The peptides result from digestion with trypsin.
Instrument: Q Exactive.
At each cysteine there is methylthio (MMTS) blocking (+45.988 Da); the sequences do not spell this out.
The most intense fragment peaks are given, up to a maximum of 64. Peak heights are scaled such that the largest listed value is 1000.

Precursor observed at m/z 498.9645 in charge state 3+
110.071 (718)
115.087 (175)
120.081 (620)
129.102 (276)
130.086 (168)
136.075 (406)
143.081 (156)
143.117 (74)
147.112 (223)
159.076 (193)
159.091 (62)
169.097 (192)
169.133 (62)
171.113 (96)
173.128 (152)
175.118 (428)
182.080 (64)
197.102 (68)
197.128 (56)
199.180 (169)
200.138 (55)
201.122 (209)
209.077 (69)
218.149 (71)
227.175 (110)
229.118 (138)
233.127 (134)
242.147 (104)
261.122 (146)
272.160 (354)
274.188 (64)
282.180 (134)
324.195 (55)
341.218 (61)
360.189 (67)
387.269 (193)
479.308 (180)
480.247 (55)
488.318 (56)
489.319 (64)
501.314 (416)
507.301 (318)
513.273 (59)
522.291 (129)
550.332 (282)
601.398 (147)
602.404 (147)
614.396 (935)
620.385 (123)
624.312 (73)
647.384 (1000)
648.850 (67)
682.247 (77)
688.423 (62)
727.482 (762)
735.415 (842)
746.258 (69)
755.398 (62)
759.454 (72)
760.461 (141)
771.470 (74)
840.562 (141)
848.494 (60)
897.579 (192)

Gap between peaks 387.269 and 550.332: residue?
A residue mass of 163.063, that of tyrosine (Y), matches the observed gap of 163.063.

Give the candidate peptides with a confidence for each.
GRPPVIDLPYVLR - 99%

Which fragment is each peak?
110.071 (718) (none)
115.087 (175) (none)
120.081 (620) (none)
129.102 (276) (none)
130.086 (168) (none)
136.075 (406) (immonium Y)
143.081 (156) (none)
143.117 (74) (none)
147.112 (223) (none)
159.076 (193) (none)
159.091 (62) (none)
169.097 (192) (none)
169.133 (62) (none)
171.113 (96) (none)
173.128 (152) (none)
175.118 (428) (y1)
182.080 (64) (none)
197.102 (68) (b2-NH3)
197.128 (56) (none)
199.180 (169) (none)
200.138 (55) (none)
201.122 (209) (none)
209.077 (69) (none)
218.149 (71) (none)
227.175 (110) (none)
229.118 (138) (none)
233.127 (134) (none)
242.147 (104) (none)
261.122 (146) (none)
272.160 (354) (none)
274.188 (64) (none)
282.180 (134) (none)
324.195 (55) (y5++)
341.218 (61) (none)
360.189 (67) (internal PYV)
387.269 (193) (y3)
479.308 (180) (a5)
480.247 (55) (none)
488.318 (56) (none)
489.319 (64) (none)
501.314 (416) (none)
507.301 (318) (b5)
513.273 (59) (none)
522.291 (129) (internal PPVID)
550.332 (282) (y4)
601.398 (147) (none)
602.404 (147) (none)
614.396 (935) (none)
620.385 (123) (b6)
624.312 (73) (none)
647.384 (1000) (y5)
648.850 (67) (none)
682.247 (77) (none)
688.423 (62) (none)
727.482 (762) (none)
735.415 (842) (b7)
746.258 (69) (none)
755.398 (62) (none)
759.454 (72) (none)
760.461 (141) (y6)
771.470 (74) (none)
840.562 (141) (none)
848.494 (60) (b8)
897.579 (192) (none)
Another precursor seems to contribute: TGLLLNLVR, 2+, precursor 499.82. Ions: b2 = 159.08; b3 = 272.16; y2 = 274.19; y4 = 501.31; y5 = 614.40; y6 = 727.48; y7 = 840.56; y8 = 897.58